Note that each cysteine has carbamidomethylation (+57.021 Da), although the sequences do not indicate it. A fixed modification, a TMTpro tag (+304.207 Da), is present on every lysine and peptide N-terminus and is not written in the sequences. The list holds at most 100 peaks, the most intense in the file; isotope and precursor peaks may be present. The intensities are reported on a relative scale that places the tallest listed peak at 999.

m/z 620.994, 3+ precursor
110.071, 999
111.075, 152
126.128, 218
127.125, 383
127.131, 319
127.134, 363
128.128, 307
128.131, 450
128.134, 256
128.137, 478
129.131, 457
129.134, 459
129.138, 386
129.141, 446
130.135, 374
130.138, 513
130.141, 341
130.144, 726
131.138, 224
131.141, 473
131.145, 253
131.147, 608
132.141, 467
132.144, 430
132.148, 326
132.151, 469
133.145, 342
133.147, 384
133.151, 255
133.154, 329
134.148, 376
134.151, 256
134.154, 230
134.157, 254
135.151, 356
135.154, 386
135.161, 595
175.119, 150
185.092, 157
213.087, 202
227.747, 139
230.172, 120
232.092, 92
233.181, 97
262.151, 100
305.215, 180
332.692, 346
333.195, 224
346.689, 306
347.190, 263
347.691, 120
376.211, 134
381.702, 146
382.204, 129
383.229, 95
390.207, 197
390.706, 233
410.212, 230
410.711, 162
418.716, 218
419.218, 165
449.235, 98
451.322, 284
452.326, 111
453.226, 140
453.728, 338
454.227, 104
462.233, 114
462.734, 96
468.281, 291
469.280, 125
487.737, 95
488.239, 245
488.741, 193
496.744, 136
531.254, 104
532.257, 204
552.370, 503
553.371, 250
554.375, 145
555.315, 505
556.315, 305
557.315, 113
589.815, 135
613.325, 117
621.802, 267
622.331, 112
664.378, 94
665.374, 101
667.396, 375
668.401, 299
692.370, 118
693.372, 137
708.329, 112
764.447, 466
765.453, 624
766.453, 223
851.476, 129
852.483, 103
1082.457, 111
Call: YSHSGSSSPDTK - 99%
Theoretical neutral mass: 1859.9511 Da; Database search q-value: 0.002; Protein: Serine/arginine repetitive matrix protein 2 (SRRM2, Q9UQ35); Residues: 967-978; Observed mass: 1859.960 Da; Residues the ladder does not order: none
Explained peaks: 110.071 [imm(H)], 111.075 [imm(H) isotope], 126.128 [reporter], 127.125 [reporter], 127.131 [reporter], 127.134 [reporter], 128.128 [reporter], 128.131 [reporter], 128.134 [reporter], 128.137 [reporter], 129.131 [reporter], 129.134 [reporter], 129.138 [reporter], 129.141 [reporter], 130.135 [reporter], 130.138 [reporter], 130.141 [reporter], 130.144 [reporter], 131.138 [reporter], 131.141 [reporter], 131.145 [reporter], 131.147 [reporter], 132.141 [reporter], 132.144 [reporter], 132.148 [reporter], 132.151 [reporter], 133.145 [reporter], 133.147 [reporter], 133.151 [reporter], 133.154 [reporter], 134.148 [reporter], 134.151 [reporter], 134.154 [reporter], 134.157 [reporter], 135.151 [reporter], 135.154 [reporter], 135.161 [reporter], 185.092 [internal SP], 213.087 [internal PD], 232.092 [internal SGS], 305.215 [cleaved tag], 346.689 [b3^2], 347.190 [b3^2 isotope], 347.691 [b3^2 2nd isotope], 390.207 [b4^2], 418.716 [b5^2], 419.218 [b5^2 isotope], 451.322 [y1], 452.326 [y1 isotope], 453.226 [b6-18^2], 462.233 [b6^2], 462.734 [b6^2 isotope], 468.281 [b1], 469.280 [b1 isotope], 496.744 [b7-18^2], 552.370 [y2], 553.371 [y2 isotope], 554.375 [y2 2nd isotope], 555.315 [b2], 556.315 [b2 isotope], 557.315 [b2 2nd isotope], 664.378 [a3], 667.396 [y3], 668.401 [y3 isotope], 692.370 [b3], 764.447 [y4], 851.476 [y5], 852.483 [y5 isotope]

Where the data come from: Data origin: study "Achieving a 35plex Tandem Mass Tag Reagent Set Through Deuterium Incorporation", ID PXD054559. The biological source of the sample is Homo sapiens. The sample: material: cells. The proteins were cleaved with trypsin. Fragmentation by HCD.